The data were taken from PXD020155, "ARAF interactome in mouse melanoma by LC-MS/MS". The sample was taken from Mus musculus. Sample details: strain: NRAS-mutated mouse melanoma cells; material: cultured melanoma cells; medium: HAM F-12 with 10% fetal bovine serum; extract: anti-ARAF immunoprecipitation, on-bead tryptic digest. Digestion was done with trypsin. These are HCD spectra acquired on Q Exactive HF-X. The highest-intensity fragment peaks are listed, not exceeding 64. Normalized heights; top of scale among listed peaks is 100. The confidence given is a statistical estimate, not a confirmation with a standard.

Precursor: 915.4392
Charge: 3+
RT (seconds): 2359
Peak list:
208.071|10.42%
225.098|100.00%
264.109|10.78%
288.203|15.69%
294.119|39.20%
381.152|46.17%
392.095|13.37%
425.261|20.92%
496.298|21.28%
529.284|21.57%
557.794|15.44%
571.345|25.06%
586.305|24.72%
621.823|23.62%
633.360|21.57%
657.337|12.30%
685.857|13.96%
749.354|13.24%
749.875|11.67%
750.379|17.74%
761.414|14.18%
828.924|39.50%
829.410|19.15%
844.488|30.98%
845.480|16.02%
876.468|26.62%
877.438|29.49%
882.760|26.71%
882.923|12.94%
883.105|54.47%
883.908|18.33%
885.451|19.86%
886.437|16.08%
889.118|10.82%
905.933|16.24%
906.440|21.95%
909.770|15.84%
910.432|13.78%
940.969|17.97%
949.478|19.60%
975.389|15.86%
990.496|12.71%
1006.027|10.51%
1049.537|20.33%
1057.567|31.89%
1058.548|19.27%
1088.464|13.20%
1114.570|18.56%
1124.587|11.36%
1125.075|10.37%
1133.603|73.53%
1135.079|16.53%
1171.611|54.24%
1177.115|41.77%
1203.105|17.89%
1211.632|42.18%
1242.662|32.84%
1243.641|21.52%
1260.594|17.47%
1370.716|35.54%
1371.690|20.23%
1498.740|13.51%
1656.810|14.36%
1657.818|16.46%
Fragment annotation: b_2+ 225.10, y_2+ 288.20, b_3-H3PO4+ 294.12, b_4-H3PO4+ 381.15, b_3+ 392.10, y_3+ 425.26, y_4+ 496.30, y_9++ 529.28, y_10++ 557.79, y_11++ 586.31, y_12++ 621.82, y_5+ 633.36, y_13++ 657.34, y_14++ 685.86, b_8-H3PO4+ 749.35, y_16++ 749.88, y_16++ isotope 750.38, y_6+ 761.41, y_18++ 828.92, y_19-H2O++ 876.47, b_20-H2O++ 883.91, y_19++ 885.45, precursor-NH3+++ 909.77, y_20-NH3++ 940.97, y_20++ 949.48, b_9+ 975.39, b_10-H3PO4+ 990.50, y_21++ 1006.03, y_22++ 1049.54, y_9+ 1057.57, b_10+ 1088.46, y_10+ 1114.57, y_24-H2O++ 1124.59, y_24-NH3++ 1125.08, y_24++ 1133.60, y_11+ 1171.61, y_25++ 1177.12, y_26-H3PO4++ 1211.63, y_12+ 1242.66, y_26++ 1260.59, y_14+ 1370.72, y_16+ 1498.74, y_18+ 1656.81, y_18+ isotope 1657.82
Peptide call: SHS[+79.9663]SPASLQLGTGAGAAGGPAQQHAHLR
ID confidence: 55%
Other candidates: SHSS[+79.9663]PASLQLGTGAGAAGGPAQQHAHLR (40%)